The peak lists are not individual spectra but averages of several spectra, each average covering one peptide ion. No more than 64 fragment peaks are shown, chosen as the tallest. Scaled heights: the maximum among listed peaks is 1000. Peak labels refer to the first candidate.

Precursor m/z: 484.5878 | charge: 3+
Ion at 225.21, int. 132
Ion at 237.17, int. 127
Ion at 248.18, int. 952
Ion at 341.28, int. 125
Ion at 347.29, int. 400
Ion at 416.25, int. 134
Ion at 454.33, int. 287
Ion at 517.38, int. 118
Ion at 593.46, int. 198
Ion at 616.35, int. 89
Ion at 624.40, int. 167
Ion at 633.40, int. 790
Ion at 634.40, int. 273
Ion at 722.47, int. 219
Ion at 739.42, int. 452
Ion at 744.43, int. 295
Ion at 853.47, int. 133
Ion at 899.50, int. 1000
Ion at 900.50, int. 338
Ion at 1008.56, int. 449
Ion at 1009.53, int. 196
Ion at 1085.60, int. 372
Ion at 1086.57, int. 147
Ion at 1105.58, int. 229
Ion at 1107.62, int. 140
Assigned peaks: y2 248.18, y3 347.29, y6 633.40, y8 899.50, y10 1085.60, b5 454.33, b11 1105.58, y6-NH3 616.35, y7-H2O 744.43, b3-NH3 237.17, y6 M+1 634.40, y8 M+1 900.50, y10 M+1 1086.57
Suggested sequence: PGVLSVHEGNDVTK, probable, 90%
Mods: none | Calculated monoisotopic mass: 1450.7416 Da | Matched intensity: 68% | Bond coverage: 6 of 13 | Order not shown by the fragments: P1-L4, H7-E8, G9-D11, T13-K14

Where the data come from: The biological source of the sample is Zea mays. Ion dissociation was performed by HCD. The fragment scans are low resolution (about ±0.5 m/z).